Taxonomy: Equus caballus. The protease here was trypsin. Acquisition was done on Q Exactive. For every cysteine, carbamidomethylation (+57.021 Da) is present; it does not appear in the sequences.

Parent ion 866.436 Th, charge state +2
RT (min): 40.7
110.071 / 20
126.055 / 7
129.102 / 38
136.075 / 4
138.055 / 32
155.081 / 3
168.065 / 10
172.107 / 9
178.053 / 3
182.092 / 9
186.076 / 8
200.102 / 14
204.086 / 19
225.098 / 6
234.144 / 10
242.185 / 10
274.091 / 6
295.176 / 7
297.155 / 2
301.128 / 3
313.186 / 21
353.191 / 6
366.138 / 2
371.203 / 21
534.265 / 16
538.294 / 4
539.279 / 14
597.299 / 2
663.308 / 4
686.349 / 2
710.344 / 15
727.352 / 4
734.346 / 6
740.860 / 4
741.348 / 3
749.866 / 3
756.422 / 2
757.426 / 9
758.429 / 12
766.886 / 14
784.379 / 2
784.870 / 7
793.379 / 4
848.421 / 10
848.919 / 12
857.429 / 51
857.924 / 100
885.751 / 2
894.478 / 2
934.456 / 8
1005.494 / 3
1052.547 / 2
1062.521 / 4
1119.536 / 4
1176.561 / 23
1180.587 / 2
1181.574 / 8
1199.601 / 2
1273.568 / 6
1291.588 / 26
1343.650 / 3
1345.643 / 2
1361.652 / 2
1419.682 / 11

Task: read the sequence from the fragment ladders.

The precursor, m/z 866.436 with charge state 2+, has neutral mass 1730.857 Da.

y ladder from the C-terminus, baseline water + proton = 19.018:
y2 234.144: +215.126 = a gap consistent with K + S
y3 371.203: +137.059 = H
y4 534.265: +163.062 = Y
y5 663.308: +129.043 = E
y6 734.346: +71.038 = A
y8 934.456: +200.110 = a gap consistent with L/I + S, or T + V
y9 1005.494: +71.038 = A
y10 1062.521: +57.027 = G
y11 1119.536: +57.015 = G
y12 1176.561: +57.025 = G
y13 1291.588: +115.027 = D
y14 1419.682: +128.094 = K
Taking the last y ion from MH+ leaves 312.18 = maybe R + R

For the b series, read from the N-terminus and start from a proton (1.007):
b2 200.102: +199.095 = a gap consistent with A + Q
b3 313.186: +113.084 = L/I

Reading, N- to C-terminus: [199.095]LKDGGGA[200.110]AEYH[215.126] (unresolved stretches are given as masses). L = Leu or Ile.

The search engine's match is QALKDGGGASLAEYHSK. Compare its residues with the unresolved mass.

199.095: QA, 199.096 by calculation
200.110: SL, 200.116 by calculation
215.126: SK, 215.127 by calculation
Whole peptide: calculated 1730.859 Da, measured 1730.857.

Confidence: high, 99%
Assignments: 110.071 Imm-H, 129.102 y1-18, 136.075 Imm-Y, 172.107 a2, 182.092 b2-18, 200.102 b2, 225.098 internal HS, 234.144 y2, 242.185 internal LK, 295.176 b3-18, 301.128 internal YH, 313.186 b3, 353.191 y3-18, 371.203 y3, 534.265 y4, 538.294 b5-18, 539.279 b5-17, 663.308 y5, 710.344 y14^2+, 734.346 y6, 740.860 b15-18^2+, 741.348 b15-17^2+, 749.866 b15^2+, 766.886 y15^2+, 784.379 b16-18^2+, 784.870 b16-17^2+, 793.379 b16^2+, 857.429 p-18^2+, 857.924 p-17^2+, 934.456 y8, 1005.494 y9, 1062.521 y10, 1119.536 y11, 1176.561 y12, 1180.587 b13-18, 1181.574 b13-17, 1273.568 y13-18, 1291.588 y13, 1343.650 b14-18, 1419.682 y14